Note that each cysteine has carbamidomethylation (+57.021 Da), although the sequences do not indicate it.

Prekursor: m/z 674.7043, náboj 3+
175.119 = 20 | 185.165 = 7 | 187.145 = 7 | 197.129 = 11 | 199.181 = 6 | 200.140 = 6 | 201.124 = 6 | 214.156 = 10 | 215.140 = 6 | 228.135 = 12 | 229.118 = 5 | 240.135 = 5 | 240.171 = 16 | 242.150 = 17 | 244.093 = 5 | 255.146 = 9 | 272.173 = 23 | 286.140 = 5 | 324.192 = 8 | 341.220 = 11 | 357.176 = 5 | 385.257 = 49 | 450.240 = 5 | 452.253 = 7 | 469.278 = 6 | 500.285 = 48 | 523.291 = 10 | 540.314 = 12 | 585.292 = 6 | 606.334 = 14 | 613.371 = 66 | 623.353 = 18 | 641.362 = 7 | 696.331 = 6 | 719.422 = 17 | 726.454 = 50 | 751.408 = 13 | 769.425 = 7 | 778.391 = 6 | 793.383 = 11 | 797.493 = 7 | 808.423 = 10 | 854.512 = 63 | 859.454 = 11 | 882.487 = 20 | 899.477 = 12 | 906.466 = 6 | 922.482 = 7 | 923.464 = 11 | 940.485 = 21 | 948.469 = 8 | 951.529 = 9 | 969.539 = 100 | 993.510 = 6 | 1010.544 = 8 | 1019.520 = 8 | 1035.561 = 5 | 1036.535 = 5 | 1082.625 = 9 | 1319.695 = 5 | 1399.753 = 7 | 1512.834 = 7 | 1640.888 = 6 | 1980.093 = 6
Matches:
1. QLVQATQGNIDGALLDLPR (confidence 99%)
PTMs: none
Calculated monoisotopic mass: 2021.0906 Da
Error: +0.3 ppm
Cleavages seen: 16 of 18
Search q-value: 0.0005
Source protein: GTP-binding protein (HWQ14_12435, A0A7H8UF62)
Residues: 177-195
Residues whose order the peaks leave open: Q1-L2, G8-N9
Peak identities: 175.119 y1+ | 272.173 y2+ | 385.257 y3+ | 500.285 y4+ | 613.371 y5+ | 726.454 y6+ | 797.493 y7+ | 854.512 y8+ | 969.539 y9+ | 1082.625 y10+ | 242.150 b2+ | 341.220 b3+ | 469.278 b4+ | 540.314 b5+ | 641.362 b6+ | 769.425 b7+ | 940.485 b9+ | 255.146 y2-NH3+ | 951.529 y9-H2O+ | 324.192 b3-NH3+ | 452.253 b4-NH3+ | 523.291 b5-NH3+ | 623.353 b6-H2O+ | 751.408 b7-H2O+ | 922.482 b9-H2O+ | 923.464 b9-NH3+ | 1035.561 b10-H2O+ | 1036.535 b10-NH3+ | 214.156 a2+ | 200.140 int. VQ-CO | 201.124 int. ID-CO | 228.135 int. VQ | 229.118 int. ID | 244.093 int. DGA | 286.140 int. IDG | 357.176 int. IDGA

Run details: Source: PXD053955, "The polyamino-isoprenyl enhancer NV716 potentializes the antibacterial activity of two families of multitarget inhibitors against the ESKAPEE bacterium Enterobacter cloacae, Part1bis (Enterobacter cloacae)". Material from Enterobacter cloacae was analysed. Conditions of this sample: strain: ATCC 23355; material: cell lysate; extract: streptavidin enrichment of click-labelled proteins. Protease: trypsin. Spectrometer: Q Exactive Plus. Peaks come from MaxQuant's processed lists, in which most multiply charged fragments are given as 1+.